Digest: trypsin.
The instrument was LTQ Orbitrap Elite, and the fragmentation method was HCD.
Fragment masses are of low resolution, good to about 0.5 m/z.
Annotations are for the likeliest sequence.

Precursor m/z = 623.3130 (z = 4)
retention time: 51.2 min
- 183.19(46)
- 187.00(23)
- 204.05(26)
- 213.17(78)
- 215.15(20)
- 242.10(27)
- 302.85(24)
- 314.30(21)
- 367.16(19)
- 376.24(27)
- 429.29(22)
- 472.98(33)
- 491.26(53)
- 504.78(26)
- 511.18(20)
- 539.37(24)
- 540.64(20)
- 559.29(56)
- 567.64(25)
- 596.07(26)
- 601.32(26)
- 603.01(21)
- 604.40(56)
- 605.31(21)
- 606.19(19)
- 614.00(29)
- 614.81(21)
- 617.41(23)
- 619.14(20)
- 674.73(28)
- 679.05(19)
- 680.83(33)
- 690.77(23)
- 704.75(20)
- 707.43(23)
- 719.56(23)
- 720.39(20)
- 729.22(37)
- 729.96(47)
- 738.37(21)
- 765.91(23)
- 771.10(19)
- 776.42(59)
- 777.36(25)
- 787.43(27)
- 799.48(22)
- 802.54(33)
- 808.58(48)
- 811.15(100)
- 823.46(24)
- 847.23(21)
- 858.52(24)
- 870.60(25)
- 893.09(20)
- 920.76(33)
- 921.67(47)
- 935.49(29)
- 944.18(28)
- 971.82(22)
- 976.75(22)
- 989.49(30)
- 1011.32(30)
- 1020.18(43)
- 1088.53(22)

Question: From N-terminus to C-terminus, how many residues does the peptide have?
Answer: Residue count: 23.

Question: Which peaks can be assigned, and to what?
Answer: 204.05 = y2 +GK, 376.24 = y4 +GD, 491.26 = y5 +D, 604.40 = y6 +L, 302.85 = y6²⁺, 776.42 = y8 +GD, 989.49 = y10 +NV, 1088.53 = y11 +V, 679.05 = y13²⁺ +MH, 729.22 = y14²⁺ +T, 811.15 = y15²⁺ +Y, 920.76 = y17²⁺ +GY, 971.82 = y18²⁺ +T, 1020.18 = y19²⁺ +P, 707.43 = b7, 870.60 = b8 +Y, 808.58 = b14²⁺, 944.18 = b17²⁺ +VGD, 799.48 = b14-H2O²⁺, 619.14 = precursor-H2O⁴⁺, 605.31 = y6 isotope, 777.36 = y8 isotope

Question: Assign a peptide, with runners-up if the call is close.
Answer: LKPLPTGYYTMHVNVGDLDGDGK (confident)

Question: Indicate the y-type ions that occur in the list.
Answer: y2, y4, y5, y6, y8, y10, y11, y13, y14, y15, y17, y18 and y19.

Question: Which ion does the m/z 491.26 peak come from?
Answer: m/z 491.26 = y5; the last 5 residues (DGDGK), charge 1+.

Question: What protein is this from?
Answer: cellulase (Ccel_0417, B8I5Y4, Ruminiclostridium cellulolyticum), residues 145 to 167.

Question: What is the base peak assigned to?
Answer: m/z 811.15 = y15²⁺; the last 15 residues (YTMHVNVGDLDGDGK), charge 2+.